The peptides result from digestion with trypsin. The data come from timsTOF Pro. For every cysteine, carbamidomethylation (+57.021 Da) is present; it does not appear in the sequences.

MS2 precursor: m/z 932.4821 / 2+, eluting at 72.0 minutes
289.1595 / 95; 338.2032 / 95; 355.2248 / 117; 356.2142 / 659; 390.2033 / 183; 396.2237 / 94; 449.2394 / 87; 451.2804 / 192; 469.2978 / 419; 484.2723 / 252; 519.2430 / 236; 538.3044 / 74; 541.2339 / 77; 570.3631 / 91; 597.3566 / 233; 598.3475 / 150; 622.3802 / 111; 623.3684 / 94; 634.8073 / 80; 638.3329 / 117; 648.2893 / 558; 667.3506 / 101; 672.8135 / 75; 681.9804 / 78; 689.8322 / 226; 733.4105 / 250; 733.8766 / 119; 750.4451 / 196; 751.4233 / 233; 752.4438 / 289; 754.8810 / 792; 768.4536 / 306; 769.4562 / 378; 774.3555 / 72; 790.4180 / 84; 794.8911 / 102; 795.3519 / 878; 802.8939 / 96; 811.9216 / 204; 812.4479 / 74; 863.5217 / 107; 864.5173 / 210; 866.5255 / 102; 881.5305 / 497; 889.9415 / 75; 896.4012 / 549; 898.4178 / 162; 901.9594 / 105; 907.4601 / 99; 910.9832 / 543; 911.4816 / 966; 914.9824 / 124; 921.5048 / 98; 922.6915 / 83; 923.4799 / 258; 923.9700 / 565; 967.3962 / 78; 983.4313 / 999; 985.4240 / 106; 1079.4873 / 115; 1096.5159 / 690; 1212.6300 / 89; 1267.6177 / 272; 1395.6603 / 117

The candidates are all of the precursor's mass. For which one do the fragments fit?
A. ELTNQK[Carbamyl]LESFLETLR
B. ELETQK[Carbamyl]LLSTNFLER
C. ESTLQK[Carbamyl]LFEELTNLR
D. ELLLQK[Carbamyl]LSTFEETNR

Choice D, ELLLQK[Carbamyl]LSTFEETNR. Matching b and y ions: 0 for A, 0 for B, 0 for C and 16 for D.

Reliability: 0.90
Annotated peaks: 983.4313 (y8), 795.3519 (y6), 754.8810 (y12++), 1096.5159 (y9), 356.2142 (b3), 923.9700 (parent-NH3++), 648.2893 (y5), 896.4012 (y7), 881.5305 (b7), 469.2978 (b4), 768.4536 (b6), 1267.6177 (y10), 923.4799 (parent-H2O++), 519.2430 (y4), 597.3566 (b5), 751.4233 (b6-NH3), 689.8322 (y11-NH3++), 864.5173 (b7-NH3), 750.4451 (b6-H2O), 451.2804 (b4-H2O), 390.2033 (y3), 1395.6603 (y11), 1079.4873 (y9-NH3), 863.5217 (b7-H2O), 338.2032 (b3-H2O), 289.1595 (y2)